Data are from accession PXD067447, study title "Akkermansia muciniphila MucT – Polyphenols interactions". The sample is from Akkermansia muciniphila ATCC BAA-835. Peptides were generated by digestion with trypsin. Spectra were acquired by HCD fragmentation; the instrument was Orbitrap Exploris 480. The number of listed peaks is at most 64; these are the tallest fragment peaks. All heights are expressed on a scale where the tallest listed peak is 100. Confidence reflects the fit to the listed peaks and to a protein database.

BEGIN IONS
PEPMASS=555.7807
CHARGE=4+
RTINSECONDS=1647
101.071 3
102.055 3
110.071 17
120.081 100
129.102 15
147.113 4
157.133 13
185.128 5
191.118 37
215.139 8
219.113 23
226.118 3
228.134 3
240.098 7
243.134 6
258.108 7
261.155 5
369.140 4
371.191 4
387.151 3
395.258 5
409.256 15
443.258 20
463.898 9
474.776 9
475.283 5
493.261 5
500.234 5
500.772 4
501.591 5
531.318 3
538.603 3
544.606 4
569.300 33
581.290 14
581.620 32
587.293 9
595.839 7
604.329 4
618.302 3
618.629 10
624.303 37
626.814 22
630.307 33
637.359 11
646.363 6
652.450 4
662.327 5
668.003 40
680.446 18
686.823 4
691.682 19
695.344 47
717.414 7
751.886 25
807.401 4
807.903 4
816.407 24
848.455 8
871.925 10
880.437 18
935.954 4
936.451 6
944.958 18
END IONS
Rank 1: FAIEQEIHDHDMVRLNPR - very high
Modifications: none
Matched intensity: 71%
Backbone bonds with an ion: 11 of 17
Measured neutral mass: 2219.094 Da
Residues the ladder does not order: M12-R18
Identified fragments: 101.071: immonium Q, 102.055: immonium E, 110.071: immonium H, 120.081: immonium F, 157.133: internal-AI-CO, 185.128: internal-AI, 191.118: a2, 219.113: b2, 228.134: internal-LN, 240.098: internal-EQ-H2O, 243.134: internal-IE, 258.108: internal-EQ, 369.140: internal-EQE-H2O, 371.191: internal-IEQ, 387.151: internal-EQE, 443.258: y7^2+, 463.898: y11^3+, 500.234: internal-IEQE, 500.772: y8^2+, 501.591: y12^3+, 544.606: y13^3+, 569.300: y9^2+, 587.293: y14^3+, 618.302: y10-NH3^2+, 626.814: y10^2+, 630.307: y15^3+, 668.003: y16^3+, 691.682: y17^3+, 695.344: y11^2+, 751.886: y12^2+, 807.401: y13-H2O^2+, 807.903: y13-H2O^2+ isotope, 816.407: y13^2+, 871.925: y14-NH3^2+, 880.437: y14^2+, 935.954: y15-H2O^2+, 936.451: y15-NH3^2+, 944.958: y15^2+
Probably co-isolated: TIRIPVHMIETINK, 3+, precursor 555.66. Ions: 147.113: y1, 215.139: b2, 261.155: y2, 604.329: y5, 680.446: b6, 717.414: y6, 848.455: y7